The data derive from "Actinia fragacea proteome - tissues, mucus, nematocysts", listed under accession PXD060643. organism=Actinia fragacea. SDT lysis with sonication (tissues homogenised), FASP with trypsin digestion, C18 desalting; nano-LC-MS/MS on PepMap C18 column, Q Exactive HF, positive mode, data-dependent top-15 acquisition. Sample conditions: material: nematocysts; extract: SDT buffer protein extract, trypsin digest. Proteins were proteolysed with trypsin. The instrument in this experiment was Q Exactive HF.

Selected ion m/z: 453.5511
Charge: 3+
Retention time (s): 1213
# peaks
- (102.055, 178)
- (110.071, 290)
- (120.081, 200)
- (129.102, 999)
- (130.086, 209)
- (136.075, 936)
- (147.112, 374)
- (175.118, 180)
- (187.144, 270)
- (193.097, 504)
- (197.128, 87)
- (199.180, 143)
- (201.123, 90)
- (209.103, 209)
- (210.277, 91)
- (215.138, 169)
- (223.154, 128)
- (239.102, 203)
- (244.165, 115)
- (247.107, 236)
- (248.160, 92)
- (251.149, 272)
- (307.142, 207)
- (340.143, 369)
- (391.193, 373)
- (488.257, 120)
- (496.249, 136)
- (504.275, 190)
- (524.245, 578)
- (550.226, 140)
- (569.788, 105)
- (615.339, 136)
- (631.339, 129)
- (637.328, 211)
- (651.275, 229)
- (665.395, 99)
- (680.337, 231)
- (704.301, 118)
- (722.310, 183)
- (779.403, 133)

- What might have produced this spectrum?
  1) HLSDALATNEC(+57.02)K (99%)

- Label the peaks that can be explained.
  y1 at 147.112, y2 at 307.142, y4 at 550.226, y5 at 651.275, y6 at 722.310, b2 at 251.149, b5 at 524.245, b6 at 637.328, y1-H2O at 129.102, y1-NH3 at 130.086, y6-H2O at 704.301, a2 at 223.154, a5 at 496.249, imm. E at 102.055, imm. H at 110.071

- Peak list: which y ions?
  y1, y2, y4, y5 and y6.

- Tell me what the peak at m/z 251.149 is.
  The peak at m/z 251.149 is the ion b2, which here means the first 2 residues (HL), charge 1+.

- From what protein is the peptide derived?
  NLR family CARD domain-containing protein 3-like isoform X1 (LOC116303904, A0A6P8IT14, Actinia tenebrosa), residues 880 to 891; the same sequence is also encoded elsewhere (other genes: 2).

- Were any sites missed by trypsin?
  No missed sites.